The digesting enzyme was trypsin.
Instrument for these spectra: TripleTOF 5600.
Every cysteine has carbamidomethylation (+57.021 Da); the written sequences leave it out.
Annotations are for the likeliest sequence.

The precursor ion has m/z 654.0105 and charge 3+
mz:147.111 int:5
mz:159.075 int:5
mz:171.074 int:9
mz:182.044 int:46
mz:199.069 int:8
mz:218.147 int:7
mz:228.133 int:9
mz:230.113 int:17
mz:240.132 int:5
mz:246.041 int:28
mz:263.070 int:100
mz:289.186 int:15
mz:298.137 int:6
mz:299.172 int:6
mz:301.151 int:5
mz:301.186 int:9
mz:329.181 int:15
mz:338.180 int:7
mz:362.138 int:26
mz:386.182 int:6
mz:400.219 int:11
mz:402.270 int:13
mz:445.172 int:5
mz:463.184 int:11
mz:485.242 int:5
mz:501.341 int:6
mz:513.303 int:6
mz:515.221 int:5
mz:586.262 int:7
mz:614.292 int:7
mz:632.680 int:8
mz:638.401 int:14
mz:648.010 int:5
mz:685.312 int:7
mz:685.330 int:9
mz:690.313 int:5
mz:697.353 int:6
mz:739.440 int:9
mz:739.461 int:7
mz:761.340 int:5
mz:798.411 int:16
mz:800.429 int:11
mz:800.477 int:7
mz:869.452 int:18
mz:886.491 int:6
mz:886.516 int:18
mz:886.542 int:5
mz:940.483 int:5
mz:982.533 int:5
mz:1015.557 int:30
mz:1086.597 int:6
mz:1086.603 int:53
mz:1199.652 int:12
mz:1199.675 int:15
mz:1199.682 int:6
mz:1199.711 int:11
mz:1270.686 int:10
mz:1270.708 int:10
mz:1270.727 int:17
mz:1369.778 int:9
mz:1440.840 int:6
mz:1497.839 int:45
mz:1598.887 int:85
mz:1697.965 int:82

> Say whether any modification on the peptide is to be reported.
The answer is yes: oxidation on M2.

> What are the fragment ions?
ion	m/z
y1 +K	147.111
y2 +A	218.147
y3 +A	289.186
y4 +I	402.270
y5 +V	501.341
y6 +H	638.401
y7 +T	739.440
y8 +F	886.516
y9 +E	1015.557
y10 +A	1086.597
y11 +L	1199.675
y12 +A	1270.708
y13 +V	1369.778
y14 +A	1440.840
y15 +G	1497.839
y16 +T	1598.887
y17 +V	1697.965
b2 +DM(ox)	263.070
b3 +V	362.138
b4 +T	463.184
b7 +GAV	690.313
b8 +A	761.340
b2-64	199.069
b3-64	298.137
b4-18	445.172
b8-64	697.353
p-64^3	632.680
p-18^3	648.010
internal-TG	159.075
internal-GAV	228.133
internal-TGA	230.113
internal-GAVA	299.172
internal-VTGA	329.181
internal-THV	338.180
internal-FTH	386.182
internal-EFTH	515.221

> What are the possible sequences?
DM(ox)VTGAVALAEFTHVIAAK
Match probability: 99%
Next best: -

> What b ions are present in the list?
b2, b3, b4, b7 and b8.

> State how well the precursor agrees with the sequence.
Using the theoretical m/z of 654.0118, one obtains an error of -2.0 ppm.

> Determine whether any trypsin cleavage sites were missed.
No missed cleavages.